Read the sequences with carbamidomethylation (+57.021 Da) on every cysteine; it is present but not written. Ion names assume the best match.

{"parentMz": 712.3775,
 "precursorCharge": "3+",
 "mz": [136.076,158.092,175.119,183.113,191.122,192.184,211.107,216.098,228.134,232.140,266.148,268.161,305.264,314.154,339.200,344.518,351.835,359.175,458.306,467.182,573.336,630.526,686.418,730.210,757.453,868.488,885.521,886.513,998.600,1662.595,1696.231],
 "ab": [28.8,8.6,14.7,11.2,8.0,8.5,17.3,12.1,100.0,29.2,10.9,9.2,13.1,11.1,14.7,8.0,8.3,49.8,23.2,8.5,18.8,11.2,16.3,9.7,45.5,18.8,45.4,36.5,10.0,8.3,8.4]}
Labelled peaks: y1 +R (175.119) | y2 +G (232.140) | y4 +LL (458.306) | y5 +D (573.336) | y6 +L (686.418) | y7 +A (757.453) | y8 +Q (885.521) | y9 +I (998.600) | b2 +IN (228.134) | b3 +M (359.175) | y1-NH3 (158.092) | y8-NH3 (868.488) | b2-NH3 (211.107) | int TN (216.098) | imm Y (136.076)
Peptide call: INMIYEGTNTIQALDLLGR 99%
PTMs: none
Theoretical neutral mass: 2134.1092 Da
Share of listed intensity explained: 70%
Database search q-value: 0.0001
Protein match: 3-methylmercaptopropionyl-CoA dehydrogenase (acaD, Q0KEG1)
Location: 437-455
Order not fixed by the main ion series: I1-N2, I4-T10

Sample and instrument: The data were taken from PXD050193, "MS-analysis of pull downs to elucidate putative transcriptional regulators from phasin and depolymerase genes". The analysed material came from Cupriavidus necator H16. Experimental condition: strain: Re2058/pCB113 (derived from H16); material: promoter pull-down eluate from crude protein extract; medium: mineral salts medium with canola oil and urea; treatment: promoter DNA pull-down. enzyme=trypsin. Measurements were performed with Q Exactive HF as the instrument. Fragment peaks have been charge-reduced to 1+ wherever their charge could be determined.